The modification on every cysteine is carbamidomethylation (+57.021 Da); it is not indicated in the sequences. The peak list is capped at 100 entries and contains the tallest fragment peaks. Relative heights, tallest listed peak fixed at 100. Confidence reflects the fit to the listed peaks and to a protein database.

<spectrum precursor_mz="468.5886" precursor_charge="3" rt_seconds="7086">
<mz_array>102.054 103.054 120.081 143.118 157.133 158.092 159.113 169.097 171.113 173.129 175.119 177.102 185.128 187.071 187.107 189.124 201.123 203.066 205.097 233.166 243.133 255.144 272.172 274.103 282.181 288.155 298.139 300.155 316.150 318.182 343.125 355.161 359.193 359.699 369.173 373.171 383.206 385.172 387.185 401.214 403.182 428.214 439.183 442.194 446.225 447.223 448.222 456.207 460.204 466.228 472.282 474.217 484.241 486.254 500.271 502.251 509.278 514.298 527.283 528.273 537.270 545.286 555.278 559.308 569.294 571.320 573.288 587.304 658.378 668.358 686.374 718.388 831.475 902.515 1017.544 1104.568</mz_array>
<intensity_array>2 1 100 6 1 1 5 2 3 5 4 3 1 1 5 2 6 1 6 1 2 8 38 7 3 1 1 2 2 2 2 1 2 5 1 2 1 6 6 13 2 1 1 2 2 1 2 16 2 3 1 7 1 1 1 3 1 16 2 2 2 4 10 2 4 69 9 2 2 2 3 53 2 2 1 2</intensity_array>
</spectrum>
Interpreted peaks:
y1 175.119
y2 272.172
y3 401.214
y4 514.298
y5 571.320
y6 718.388
y6 2+ 359.699
y7 831.475
y8 902.515
y9 1017.544
y9 2+ 509.278
y10 1104.568
b2 187.107
b5 502.251
b6 573.288
b7 686.374
y1-NH3 158.092
y2-NH3 255.144
y3-H2O 383.206
y9-H2O 2+ 500.271
b2-H2O 169.097
b3-H2O 282.181
b5-H2O 484.241
b6-H2O 555.278
b7-H2O 668.358
a2 159.113
a7 658.378
int(GL-CO) 143.118
int(AI-CO) 157.133
int(GL) 171.113
int(SL-CO) 173.129
int(FG-CO) 177.102
int(AI) 185.128
int(DA) 187.071
int(SL) 201.123
int(SD) 203.066
int(FG) 205.097
int(LE) 243.133
int(SDA) 274.103
int(SLS) 288.155
int(LSD-H2O) 298.139
int(DAI) 300.155
int(LSD) 316.150
int(IFG) 318.182
int(LSDA) 387.185
int(SLSD) 403.182
int(DAIF) 447.223
immonium E 102.054
immonium F 120.081
Candidates, best first:
1. VSLSDAIFGLEPR	99%
Modified residues: none | Elemental formula: C63H102N16O20 | Error: -1.2 ppm | Matched intensity: 85% | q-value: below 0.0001 | Neutral mass: 1402.744 Da | Residues whose order the peaks leave open: V1-S2

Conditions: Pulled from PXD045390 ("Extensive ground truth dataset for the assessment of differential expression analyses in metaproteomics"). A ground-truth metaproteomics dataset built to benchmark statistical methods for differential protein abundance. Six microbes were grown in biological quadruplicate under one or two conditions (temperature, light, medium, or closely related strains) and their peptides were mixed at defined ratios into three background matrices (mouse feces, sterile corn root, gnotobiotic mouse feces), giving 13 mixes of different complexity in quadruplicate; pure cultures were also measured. Proteins were digested with trypsin. The instrument was Orbitrap Exploris 480, and the fragmentation method was HCD.